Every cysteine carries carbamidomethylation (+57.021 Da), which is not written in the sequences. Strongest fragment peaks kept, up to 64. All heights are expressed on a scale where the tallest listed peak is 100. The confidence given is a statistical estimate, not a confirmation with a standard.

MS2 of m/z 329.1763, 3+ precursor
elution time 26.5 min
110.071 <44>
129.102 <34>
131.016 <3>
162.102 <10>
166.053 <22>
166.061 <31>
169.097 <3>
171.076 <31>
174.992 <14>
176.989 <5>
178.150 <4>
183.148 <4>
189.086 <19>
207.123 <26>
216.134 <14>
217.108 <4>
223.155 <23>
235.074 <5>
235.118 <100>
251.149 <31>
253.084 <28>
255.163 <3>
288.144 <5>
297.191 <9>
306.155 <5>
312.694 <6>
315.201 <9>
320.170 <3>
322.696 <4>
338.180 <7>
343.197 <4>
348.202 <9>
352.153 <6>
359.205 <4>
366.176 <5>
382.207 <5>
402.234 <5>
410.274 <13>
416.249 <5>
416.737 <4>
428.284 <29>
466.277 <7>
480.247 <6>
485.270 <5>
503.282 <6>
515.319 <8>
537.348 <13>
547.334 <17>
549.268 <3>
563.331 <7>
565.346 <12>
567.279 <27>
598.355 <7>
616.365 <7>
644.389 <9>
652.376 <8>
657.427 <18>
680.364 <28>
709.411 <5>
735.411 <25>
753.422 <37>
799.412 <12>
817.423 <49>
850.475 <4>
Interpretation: APHLSKVSM[Oxidation] (99%)
PTMs: oxidation on M9; Formula: C42H72N12O13S; Calculated mass: 984.5063 Da; Precursor mass error: +0.8 ppm; Protein: Rho GTPase-activating protein 18 (ARHGAP18, Q8N392); Neutral mass: 984.507 Da; Residues the ladder does not order: A1-P2
Fragment ions: 817.423 = y7+, 110.071 = imm. H, 753.422 = y7-CH4SO+, 428.284 = int LSKV, 680.364 = y6+, 253.084 = y2+, 567.279 = y5+, 166.053 = y1+, 189.086 = y2-CH4SO+, 799.412 = y7-H2O+, 348.202 = int PHL, 315.201 = int SKV, 297.191 = int SKV-H2O, 466.277 = int HLSK, 338.180 = int HLS, 616.365 = y6-CH4SO+, 563.331 = int PHLSK, 352.153 = y3+, 480.247 = y4+, 503.282 = y5-CH4SO+, 306.155 = b3+, 288.144 = b3-H2O+, 235.074 = y2-H2O+, 416.249 = y4-CH4SO+, 402.234 = int SKVS, 850.475 = y8-CH4SO+, 549.268 = y5-H2O+, 320.170 = int HLS-H2O, 169.097 = b2+

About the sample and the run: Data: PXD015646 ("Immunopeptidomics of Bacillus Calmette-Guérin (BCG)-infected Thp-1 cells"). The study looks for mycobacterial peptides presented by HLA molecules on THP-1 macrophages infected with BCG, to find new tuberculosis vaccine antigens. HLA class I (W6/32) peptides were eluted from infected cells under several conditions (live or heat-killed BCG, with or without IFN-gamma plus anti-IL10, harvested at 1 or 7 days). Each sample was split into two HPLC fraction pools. Digestion protocol: none (no protease). Analysis was carried out on Orbitrap Fusion Lumos.